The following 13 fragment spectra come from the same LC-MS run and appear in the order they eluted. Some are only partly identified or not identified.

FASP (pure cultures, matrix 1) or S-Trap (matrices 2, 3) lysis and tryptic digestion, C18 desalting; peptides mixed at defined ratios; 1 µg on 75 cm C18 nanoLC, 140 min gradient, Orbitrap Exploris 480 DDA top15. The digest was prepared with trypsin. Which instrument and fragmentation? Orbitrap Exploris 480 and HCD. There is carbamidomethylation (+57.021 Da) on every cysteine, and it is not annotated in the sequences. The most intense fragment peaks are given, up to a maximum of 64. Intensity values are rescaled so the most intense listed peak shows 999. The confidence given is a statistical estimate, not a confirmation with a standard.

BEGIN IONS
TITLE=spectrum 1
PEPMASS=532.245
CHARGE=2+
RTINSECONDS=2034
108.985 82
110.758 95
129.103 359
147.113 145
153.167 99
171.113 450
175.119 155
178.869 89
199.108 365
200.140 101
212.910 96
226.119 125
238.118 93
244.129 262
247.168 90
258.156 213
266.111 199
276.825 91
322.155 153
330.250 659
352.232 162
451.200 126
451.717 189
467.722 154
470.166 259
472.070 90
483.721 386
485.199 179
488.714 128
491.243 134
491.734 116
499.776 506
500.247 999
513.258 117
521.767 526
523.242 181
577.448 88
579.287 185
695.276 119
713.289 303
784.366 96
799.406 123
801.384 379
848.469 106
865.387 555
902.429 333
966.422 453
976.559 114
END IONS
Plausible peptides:
* PTGNDKEM(+15.99)R (99%)
Fragment ions: 175.119: y1; 322.155: y2; 451.200: y3; 579.287: y4; 865.387: y7; 966.422: y8; 483.721: y8 2+; 199.108: b2; 485.199: b5; 258.156: y2-CH4SO; 801.384: y7-CH4SO; 902.429: y8-CH4SO; 238.118: b3-H2O; 171.113: a2; 500.247: precursor-CH4SO 2+; 523.242: precursor-H2O 2+

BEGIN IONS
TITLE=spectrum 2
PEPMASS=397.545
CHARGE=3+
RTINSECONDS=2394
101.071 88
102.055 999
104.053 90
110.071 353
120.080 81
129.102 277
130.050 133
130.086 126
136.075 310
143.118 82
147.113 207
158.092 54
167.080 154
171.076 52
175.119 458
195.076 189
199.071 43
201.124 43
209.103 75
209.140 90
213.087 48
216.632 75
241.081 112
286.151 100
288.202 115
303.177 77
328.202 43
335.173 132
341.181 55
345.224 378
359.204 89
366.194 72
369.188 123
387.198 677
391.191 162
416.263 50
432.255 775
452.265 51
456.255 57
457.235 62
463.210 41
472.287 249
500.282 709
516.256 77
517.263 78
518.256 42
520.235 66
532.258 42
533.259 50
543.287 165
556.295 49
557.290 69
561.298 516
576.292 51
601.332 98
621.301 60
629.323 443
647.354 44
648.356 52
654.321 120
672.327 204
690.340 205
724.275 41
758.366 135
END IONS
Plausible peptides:
* RETLEESGIR as its M+1 isotope (99%)
Fragment ions: 175.119: y1; 288.202: y2; 345.224: y3; 432.255: y4; 216.632: y4 2+; 561.298: y5; 690.340: y6; 517.263: y9 2+; 286.151: b2; 387.198: b3; 500.282: b4; 629.323: b5; 758.366: b6; 158.092: y1-NH3; 543.287: y5-H2O; 672.327: y6-H2O; 369.188: b3-H2O; 359.204: a3; 472.287: a4; 601.332: a5; 102.055: Imm-E

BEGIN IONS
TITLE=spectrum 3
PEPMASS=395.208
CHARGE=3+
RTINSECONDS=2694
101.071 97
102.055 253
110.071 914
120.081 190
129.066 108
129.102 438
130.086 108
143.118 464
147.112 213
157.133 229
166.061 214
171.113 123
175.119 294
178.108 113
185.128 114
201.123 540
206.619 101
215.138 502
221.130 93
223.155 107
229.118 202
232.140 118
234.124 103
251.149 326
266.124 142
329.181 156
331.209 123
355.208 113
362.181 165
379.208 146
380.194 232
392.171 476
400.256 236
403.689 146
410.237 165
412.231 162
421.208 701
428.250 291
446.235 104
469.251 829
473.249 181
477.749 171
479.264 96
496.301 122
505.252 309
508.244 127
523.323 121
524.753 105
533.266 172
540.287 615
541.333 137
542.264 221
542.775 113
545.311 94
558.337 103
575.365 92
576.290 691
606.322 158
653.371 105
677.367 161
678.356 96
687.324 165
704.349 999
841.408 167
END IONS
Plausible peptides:
* VEIHQALCGR as its M+1 isotope (99%)
Fragment ions: 175.119: y1; 232.140: y2; 392.171: y3; 505.252: y4; 576.290: y5; 704.349: y6; 841.408: y7; 421.208: y7 2+; 477.749: y8 2+; 229.118: b2; 479.264: b4; 678.356: b6; 687.324: y6-NH3; 533.266: y9-H2O 2+; 201.123: a2; 157.133: int. AL-CO; 185.128: int. AL; 223.155: int. IH-CO; 251.149: int. IH; 266.124: int. HQ; 362.181: int. EIH-H2O; 379.208: int. IHQ; 380.194: int. EIH; 101.071: Imm-Q; 102.055: Imm-E; 110.071: Imm-H

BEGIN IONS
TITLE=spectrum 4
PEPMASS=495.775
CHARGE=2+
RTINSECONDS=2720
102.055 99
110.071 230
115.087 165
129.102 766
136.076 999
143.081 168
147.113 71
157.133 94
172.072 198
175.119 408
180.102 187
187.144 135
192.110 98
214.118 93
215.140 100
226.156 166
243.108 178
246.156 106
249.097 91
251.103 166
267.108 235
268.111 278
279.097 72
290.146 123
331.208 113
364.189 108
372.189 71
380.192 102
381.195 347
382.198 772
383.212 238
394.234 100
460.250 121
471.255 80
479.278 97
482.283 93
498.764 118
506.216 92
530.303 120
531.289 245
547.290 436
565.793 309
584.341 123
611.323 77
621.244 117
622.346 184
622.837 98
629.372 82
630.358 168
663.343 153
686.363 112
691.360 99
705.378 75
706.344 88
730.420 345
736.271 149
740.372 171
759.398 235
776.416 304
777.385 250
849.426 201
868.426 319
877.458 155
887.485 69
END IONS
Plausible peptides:
* IM(+15.99)TVGQAVR (80%)
Fragment ions: 175.119: y1; 530.303: y5; 629.372: y6; 730.420: y7; 877.458: y8

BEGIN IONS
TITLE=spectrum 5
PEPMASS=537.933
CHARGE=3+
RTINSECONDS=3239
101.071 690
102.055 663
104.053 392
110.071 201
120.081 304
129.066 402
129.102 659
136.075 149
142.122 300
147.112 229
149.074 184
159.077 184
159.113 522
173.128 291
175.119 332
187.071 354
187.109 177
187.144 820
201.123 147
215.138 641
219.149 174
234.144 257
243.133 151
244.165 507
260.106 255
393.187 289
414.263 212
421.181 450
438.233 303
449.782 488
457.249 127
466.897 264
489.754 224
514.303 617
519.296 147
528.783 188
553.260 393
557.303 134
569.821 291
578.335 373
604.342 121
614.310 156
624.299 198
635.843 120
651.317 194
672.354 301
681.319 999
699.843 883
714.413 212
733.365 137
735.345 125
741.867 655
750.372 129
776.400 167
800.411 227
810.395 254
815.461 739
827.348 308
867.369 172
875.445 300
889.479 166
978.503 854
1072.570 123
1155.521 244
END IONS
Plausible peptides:
* SVKIEDAGEGADGFSK as its M+2 isotope (99%)
Fragment ions: 147.112: y1; 234.144: y2; 438.233: y4; 553.260: y5; 624.299: y6; 681.319: y7; 187.109: b2; 672.354: b6; 800.411: b8; 129.102: y1-H2O; 1155.521: b12-NH3; 159.113: a2; 102.055: Imm-E; 120.081: Imm-F

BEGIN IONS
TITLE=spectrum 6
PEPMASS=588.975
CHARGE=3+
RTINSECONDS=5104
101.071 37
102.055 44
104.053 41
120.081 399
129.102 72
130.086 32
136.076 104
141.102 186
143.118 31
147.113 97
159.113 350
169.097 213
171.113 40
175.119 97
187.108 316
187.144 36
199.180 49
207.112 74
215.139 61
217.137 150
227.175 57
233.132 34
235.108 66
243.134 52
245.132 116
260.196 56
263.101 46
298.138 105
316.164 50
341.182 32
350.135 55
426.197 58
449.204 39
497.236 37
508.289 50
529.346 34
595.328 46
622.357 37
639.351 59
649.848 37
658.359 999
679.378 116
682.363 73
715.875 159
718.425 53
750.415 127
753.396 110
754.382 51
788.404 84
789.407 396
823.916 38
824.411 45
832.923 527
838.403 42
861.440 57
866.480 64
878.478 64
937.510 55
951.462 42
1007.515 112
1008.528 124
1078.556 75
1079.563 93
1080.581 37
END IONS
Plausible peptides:
* VSFDPNTREPIVSFR as its M+1 isotope (99%)
Fragment ions: 175.119: y1; 508.289: y4; 718.425: y6; 658.359: y11 2+; 715.875: y12 2+; 789.407: y13 2+; 832.923: y14 2+; 187.108: b2; 449.204: b4; 649.848: y11-NH3 2+; 823.916: y14-H2O 2+; 824.411: y14-NH3 2+; 169.097: b2-H2O; 316.164: b3-H2O; 159.113: a2; 207.112: int. SF-CO; 235.108: int. SF; 263.101: int. FD; 350.135: int. SFD; 102.055: Imm-E; 120.081: Imm-F

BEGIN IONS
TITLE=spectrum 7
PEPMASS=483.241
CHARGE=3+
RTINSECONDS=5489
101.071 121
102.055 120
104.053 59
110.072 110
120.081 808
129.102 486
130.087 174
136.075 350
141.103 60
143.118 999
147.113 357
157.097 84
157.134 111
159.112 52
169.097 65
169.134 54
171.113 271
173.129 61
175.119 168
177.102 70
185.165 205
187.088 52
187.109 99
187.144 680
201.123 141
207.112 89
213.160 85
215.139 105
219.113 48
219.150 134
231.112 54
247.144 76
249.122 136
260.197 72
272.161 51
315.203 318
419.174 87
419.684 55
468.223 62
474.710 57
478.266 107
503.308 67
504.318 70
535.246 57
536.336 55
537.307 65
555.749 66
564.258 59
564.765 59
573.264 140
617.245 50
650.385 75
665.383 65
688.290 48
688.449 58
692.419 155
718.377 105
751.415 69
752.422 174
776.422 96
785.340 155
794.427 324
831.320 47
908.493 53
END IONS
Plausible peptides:
* TITVTFPADYPAK with an aluminium ion in place of three protons (+23.958 Da); the site is not settled (90%)
Fragment ions: 147.113: y1; 315.203: y3; 478.266: y4; 617.245: y5; 688.290: y6; 785.340: y7; 215.139: b2; 129.102: y1-H2O; 130.087: y1-NH3; 201.123: y2-NH3; 187.144: a2; 120.081: Imm-F; 136.075: Imm-Y

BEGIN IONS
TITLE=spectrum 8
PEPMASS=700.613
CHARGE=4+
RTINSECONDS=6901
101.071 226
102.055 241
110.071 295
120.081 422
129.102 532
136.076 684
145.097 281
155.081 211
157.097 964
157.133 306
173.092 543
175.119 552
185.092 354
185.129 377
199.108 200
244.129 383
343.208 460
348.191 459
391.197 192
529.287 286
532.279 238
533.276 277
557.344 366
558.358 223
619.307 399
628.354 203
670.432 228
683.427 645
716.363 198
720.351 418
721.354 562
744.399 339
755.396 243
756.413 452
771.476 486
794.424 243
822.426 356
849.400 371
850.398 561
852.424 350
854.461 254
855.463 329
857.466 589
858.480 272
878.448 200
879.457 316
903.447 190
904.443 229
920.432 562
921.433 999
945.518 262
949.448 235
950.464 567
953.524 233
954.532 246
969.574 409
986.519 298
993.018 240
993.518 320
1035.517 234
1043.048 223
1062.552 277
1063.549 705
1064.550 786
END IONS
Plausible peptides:
* VGSPSDATVDILAHQLAHETGAVAWPR as its M+1 isotope (85%)
Fragment ions: 175.119: y1; 529.287: y4; 628.354: y5; 756.413: y7; 857.466: y8; 986.519: y9; 822.426: y15 2+; 993.018: y18 2+; 852.424: y24 3+; 157.097: b2; 244.129: b3; 129.102: a2; 101.071: Imm-Q; 102.055: Imm-E; 110.071: Imm-H; 993.518: y18 2+ 13C

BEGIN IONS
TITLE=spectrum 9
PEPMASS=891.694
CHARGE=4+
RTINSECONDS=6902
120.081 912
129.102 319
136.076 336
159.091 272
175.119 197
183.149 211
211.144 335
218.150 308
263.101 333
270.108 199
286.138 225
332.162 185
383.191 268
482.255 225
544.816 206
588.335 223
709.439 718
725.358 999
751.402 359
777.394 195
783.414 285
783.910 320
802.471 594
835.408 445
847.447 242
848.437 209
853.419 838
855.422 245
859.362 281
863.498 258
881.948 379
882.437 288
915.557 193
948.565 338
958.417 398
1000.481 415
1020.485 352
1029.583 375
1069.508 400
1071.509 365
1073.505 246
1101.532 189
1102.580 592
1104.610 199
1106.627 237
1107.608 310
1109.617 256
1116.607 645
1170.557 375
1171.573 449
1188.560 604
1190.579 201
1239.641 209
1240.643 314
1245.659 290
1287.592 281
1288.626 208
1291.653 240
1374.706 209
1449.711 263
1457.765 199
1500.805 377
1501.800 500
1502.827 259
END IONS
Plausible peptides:
* RLPVATAPAATGVEGNWSDPN(+0.98)GIVSTFQGGSFTTR as its M+1 isotope (75%)
* RLPVATAPAATGVEGN(+0.98)WSDPNGIVSTFQGGSFTTR as its M+1 isotope (10%)
Fragment ions for the first candidate: 175.119: y1; 725.358: y7; 853.419: y8; 1000.481: y9; 1101.532: y10; 1188.560: y11; 1457.765: y14; 835.408: y16 2+; 709.439: b7; 948.565: b10; 1106.627: b12; 1170.557: y11-H2O; 1020.485: y19-H2O 2+; 544.816: b12-H2O 2+; 1073.505: b22-NH3 2+; 270.108: int. PN(+0.98)G; 286.138: int. GVE; 383.191: int. PN(+0.98)GI; 120.081: Imm-F; 159.091: Imm-W

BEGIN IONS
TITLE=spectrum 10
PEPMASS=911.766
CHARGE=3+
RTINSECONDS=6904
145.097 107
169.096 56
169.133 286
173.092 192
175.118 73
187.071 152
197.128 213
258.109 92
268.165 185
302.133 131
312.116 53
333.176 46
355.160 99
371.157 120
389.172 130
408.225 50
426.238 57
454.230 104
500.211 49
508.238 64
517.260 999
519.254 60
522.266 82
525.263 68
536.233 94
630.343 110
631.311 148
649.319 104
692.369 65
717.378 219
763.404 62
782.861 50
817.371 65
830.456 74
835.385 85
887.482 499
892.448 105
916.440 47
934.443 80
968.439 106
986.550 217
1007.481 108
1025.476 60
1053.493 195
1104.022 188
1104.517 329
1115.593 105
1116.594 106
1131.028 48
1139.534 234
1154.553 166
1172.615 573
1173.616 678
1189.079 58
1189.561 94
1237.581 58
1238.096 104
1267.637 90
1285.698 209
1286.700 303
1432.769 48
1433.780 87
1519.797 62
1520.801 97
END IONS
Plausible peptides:
* ADAPVATGINAADCHLFDEAGIAFER as its M+2 isotope (99%)
Fragment ions: 175.118: y1; 522.266: y4; 692.369: y6; 763.404: y7; 892.448: y8; 1007.481: y9; 1154.553: y10; 1267.637: y11; 782.861: y13 2+; 968.439: y17 2+; 1053.493: y19 2+; 1104.022: y20 2+; 1139.534: y21 2+; 1189.079: y22 2+; 1237.581: y23 2+; 187.071: b2; 258.109: b3; 355.160: b4; 454.230: b5; 525.263: b6; 1131.028: y21-NH3 2+; 268.165: int. APV; 1104.517: y20 2+ 13C

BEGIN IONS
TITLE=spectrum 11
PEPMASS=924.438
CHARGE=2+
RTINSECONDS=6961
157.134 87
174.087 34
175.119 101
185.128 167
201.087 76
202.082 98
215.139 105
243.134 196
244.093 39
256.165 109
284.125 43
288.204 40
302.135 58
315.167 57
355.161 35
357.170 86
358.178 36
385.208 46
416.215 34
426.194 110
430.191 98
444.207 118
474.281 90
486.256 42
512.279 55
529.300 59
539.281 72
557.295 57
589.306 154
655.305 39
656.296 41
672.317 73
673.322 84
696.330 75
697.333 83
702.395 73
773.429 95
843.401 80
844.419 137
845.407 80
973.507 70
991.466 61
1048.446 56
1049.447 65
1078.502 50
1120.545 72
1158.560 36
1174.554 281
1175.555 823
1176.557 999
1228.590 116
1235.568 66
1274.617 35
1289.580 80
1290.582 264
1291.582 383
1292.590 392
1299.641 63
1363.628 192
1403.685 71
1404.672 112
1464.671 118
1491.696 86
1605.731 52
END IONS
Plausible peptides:
* LENSLDPSFFGSEFTR as its M+2 isotope (99%)
Protein match: Arc family transcriptional regulator (RL3951, Q1MC90) | Taxon: Rhizobium johnstonii
Fragment ions: 175.119: y1; 696.330: y6; 843.401: y7; 1174.554: y10; 1289.580: y11; 243.134: b2; 357.170: b3; 444.207: b4; 557.295: b5; 672.317: b6; 426.194: b4-H2O; 539.281: b5-H2O; 215.139: a2; 416.215: a4; 529.300: a5; 673.322: b6 13C; 697.333: y6 13C; 1175.555: y10 13C; 1176.557: y10 13C2; 1290.582: y11 13C; 1291.582: y11 13C2; 1292.590: y11 13C3

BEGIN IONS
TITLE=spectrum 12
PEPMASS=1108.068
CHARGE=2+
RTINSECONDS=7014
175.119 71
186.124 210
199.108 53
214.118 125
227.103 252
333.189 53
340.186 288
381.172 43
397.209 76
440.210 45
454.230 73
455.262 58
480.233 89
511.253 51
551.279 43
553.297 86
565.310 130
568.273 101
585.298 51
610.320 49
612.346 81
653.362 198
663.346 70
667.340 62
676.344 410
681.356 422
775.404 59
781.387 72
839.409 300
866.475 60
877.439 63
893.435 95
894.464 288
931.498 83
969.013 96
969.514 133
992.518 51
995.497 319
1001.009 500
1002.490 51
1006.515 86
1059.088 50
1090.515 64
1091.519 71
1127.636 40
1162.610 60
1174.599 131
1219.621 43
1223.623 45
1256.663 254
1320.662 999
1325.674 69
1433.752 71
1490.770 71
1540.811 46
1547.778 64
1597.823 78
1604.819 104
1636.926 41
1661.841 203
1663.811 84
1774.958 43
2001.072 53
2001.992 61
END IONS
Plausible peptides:
* NVPELGGGGLPDIGVYPVM(+15.99)GTR as its M+1 isotope (99%)
Fragment ions: 175.119: y1; 333.189: y3; 676.344: y6; 839.409: y7; 995.497: y9; 1223.623: y11; 1320.662: y12; 1433.752: y13; 1490.770: y14; 1547.778: y15; 1604.819: y16; 1661.841: y17; 1001.009: y20 2+; 214.118: b2; 440.210: b4; 553.297: b5; 610.320: b6; 667.340: b7; 781.387: b9; 894.464: b10; 1219.621: b13; 612.346: y6-CH4SO; 931.498: y9-CH4SO; 1256.663: y12-CH4SO; 1540.811: y16-CH4SO; 1597.823: y17-CH4SO; 969.013: y20-CH4SO 2+; 877.439: b10-NH3; 186.124: a2; 866.475: a10; 199.108: int. PE-CO; 227.103: int. PE; 340.186: int. PEL; 397.209: int. PELG; 454.230: int. PELGG; 511.253: int. PELGGG; 969.514: y20-CH4SO 2+ 13C

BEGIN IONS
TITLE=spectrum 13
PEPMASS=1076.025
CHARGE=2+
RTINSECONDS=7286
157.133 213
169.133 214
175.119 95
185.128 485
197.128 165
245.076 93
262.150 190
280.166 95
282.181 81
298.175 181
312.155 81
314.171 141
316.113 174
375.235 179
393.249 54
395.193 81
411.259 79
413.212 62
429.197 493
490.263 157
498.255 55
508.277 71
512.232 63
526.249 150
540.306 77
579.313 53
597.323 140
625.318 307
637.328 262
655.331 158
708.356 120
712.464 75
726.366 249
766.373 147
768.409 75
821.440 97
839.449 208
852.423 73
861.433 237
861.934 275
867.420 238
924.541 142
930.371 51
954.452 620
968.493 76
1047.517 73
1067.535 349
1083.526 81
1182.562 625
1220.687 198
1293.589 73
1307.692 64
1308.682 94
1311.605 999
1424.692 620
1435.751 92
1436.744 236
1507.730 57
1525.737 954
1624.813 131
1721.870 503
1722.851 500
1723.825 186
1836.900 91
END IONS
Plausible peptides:
* LAEDPVTLEDLSTEFDISR as its M+1 isotope (99%)
Fragment ions: 175.119: y1; 262.150: y2; 375.235: y3; 490.263: y4; 637.328: y5; 766.373: y6; 867.420: y7; 954.452: y8; 1067.535: y9; 1182.562: y10; 1311.605: y11; 1424.692: y12; 1525.737: y13; 1624.813: y14; 1721.870: y15; 861.433: y15 2+; 1836.900: y16; 185.128: b2; 314.171: b3; 429.197: b4; 526.249: b5; 625.318: b6; 726.366: b7; 839.449: b8; 968.493: b9; 1083.526: b10; 1293.589: y11-H2O; 1507.730: y13-H2O; 852.423: y15-H2O 2+; 708.356: b7-H2O; 821.440: b8-H2O; 157.133: a2; 498.255: a5; 597.323: a6; 169.133: int. PV-CO; 197.128: int. PV; 245.076: int. ED; 280.166: int. PVT-H2O; 298.175: int. PVT; 312.155: int. DPV; 316.113: int. AED; 411.259: int. PVTL; 540.306: int. PVTLE; 655.331: int. PVTLED; 861.934: y15 2+ 13C